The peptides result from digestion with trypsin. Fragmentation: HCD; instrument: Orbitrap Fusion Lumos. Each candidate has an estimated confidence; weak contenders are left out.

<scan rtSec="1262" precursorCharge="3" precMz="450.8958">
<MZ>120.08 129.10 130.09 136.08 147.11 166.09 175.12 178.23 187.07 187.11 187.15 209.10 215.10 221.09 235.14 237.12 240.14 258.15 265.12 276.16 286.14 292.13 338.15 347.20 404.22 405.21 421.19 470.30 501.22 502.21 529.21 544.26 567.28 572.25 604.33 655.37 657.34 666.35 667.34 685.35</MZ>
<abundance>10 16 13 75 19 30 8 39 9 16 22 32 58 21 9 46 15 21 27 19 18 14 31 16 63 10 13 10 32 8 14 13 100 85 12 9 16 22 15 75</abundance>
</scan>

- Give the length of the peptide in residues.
  Peptide length = 12 residues.

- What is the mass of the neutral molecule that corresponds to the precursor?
  In daltons, 1349.666, from (m/z − 1.00728) × 3.

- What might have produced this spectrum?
    AHEYALVYGAEK [0.99]

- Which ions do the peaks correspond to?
  147.11  y1
276.16  y2
347.20  y3
404.22  y4
567.28  y5
666.35  y6
209.10  b2
338.15  b3
501.22  b4
572.25  b5
129.10  y1-H2O
130.09  y1-NH3
258.15  y2-H2O
544.26  a5
221.09  internal-YG
292.13  internal-YGA
136.08  imm. Y

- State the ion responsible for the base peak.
  Assignment for m/z 567.28: y5, i.e. the last 5 residues (YGAEK), charge 1+.

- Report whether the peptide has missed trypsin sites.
  No missed cleavages.